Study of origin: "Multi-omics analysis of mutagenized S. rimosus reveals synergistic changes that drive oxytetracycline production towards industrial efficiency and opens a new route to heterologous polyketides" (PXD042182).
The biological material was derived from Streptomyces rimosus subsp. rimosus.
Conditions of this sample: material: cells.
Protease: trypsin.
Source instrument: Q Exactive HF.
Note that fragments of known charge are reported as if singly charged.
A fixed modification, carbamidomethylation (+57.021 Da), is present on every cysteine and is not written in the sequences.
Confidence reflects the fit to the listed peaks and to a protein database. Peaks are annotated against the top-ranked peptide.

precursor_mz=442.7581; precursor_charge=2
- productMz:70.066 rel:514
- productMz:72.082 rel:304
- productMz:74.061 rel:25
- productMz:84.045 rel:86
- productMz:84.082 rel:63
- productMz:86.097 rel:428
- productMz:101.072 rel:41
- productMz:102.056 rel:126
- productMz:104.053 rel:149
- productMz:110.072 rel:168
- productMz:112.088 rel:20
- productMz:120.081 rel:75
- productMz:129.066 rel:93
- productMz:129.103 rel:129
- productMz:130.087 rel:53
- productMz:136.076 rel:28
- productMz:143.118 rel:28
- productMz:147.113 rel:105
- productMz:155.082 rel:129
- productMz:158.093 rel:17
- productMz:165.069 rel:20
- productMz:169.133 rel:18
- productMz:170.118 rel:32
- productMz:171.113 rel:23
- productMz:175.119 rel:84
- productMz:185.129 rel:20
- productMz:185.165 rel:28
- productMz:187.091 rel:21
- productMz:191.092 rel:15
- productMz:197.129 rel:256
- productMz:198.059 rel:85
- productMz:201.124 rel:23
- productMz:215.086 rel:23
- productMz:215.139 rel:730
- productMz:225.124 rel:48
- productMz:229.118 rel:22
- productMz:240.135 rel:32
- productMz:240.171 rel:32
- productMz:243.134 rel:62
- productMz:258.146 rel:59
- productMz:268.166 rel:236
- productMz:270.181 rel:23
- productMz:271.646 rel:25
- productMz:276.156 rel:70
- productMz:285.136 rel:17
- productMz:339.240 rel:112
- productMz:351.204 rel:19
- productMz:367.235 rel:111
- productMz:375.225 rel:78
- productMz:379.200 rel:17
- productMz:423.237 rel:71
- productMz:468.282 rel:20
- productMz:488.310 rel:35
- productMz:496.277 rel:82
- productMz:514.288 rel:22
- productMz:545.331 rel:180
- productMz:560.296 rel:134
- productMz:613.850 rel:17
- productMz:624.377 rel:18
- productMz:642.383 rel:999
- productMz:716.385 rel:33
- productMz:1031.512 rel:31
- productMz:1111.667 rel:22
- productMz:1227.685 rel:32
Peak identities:
147.11 y1 +K
276.16 y2 +E
375.23 y3 +V
488.31 y4 +L
545.33 y5 +G
642.38 y6 +P
243.13 b2 +EI
129.10 y1-H2O
130.09 y1-NH3
258.15 y2-H2O
624.38 y6-H2O
225.12 b2-H2O
379.20 b4-H2O
102.06 a1
215.14 a2
143.12 GL-CO internal
155.08 PG internal
171.11 GL internal
201.12 VE-CO internal
229.12 VE internal
268.17 IPG internal
270.18 GLV internal
367.24 PGLV internal
496.28 PGLVE internal
70.07 immonium P
72.08 immonium V
84.05 immonium E-H2O
84.08 immonium K-NH3
86.10 immonium L/I
Interpretation: EIPGLVEK
Certainty: 0.99
Error: +0.2 ppm
Cleavages seen: 6 of 7
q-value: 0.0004
From protein: Heparin-binding hemagglutinin (SRIMR7_16765, A0ABY3Z1H7)
Protein's organism: Streptomyces rimosus
Observed mass: 883.502 Da